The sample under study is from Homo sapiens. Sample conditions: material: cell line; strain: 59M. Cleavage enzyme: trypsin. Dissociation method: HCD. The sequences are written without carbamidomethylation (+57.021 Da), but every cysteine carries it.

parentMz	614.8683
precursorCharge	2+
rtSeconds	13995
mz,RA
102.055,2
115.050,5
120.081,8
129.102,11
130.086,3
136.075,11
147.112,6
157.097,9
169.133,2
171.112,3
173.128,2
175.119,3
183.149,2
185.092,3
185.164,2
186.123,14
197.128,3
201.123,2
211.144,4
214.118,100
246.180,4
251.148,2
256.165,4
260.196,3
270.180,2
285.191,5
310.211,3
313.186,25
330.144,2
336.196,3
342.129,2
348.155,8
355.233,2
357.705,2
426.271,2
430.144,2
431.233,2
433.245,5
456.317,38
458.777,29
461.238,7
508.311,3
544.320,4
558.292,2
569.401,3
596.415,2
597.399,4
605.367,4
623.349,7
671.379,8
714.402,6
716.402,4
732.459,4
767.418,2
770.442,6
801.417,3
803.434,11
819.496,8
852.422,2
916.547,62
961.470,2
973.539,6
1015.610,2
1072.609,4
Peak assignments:
  147.112 y1
  246.180 y2
  456.317 y4
  569.401 y5
  732.459 y6
  819.496 y7
  916.547 y8
  458.777 y8(2+)
  1015.610 y9
  508.311 y9(2+)
  115.050 b1
  214.118 b2
  313.186 b3
  129.102 y1-H2O
  130.086 y1-NH3
  186.123 a2
  285.191 a3
  157.097 int PS-CO
  169.133 int VP-CO
  183.149 int IP-CO
  185.092 int PS
  197.128 int VP
  211.144 int IP
  310.211 int PLV
  330.144 int PSY-H2O
  348.155 int PSY
  461.238 int PSYI
  558.292 int PSYIP
  671.379 int PSYIPL
  136.075 immonium Y
Sequences that fit:
  (+43.01)-AVVPSYIPLVK [secure, 99%]
Modified residues: carbamylation on the N-terminus
Chemical formula: C59H97N13O15
Theoretical neutral mass: 1227.7227 Da
Error: -0.5 ppm
Intensity explained: 76%
Protein match: Oxygen-dependent coproporphyrinogen-III oxidase, mitochondrial (CPOX, P36551)
Residues the ladder does not order: P8-L9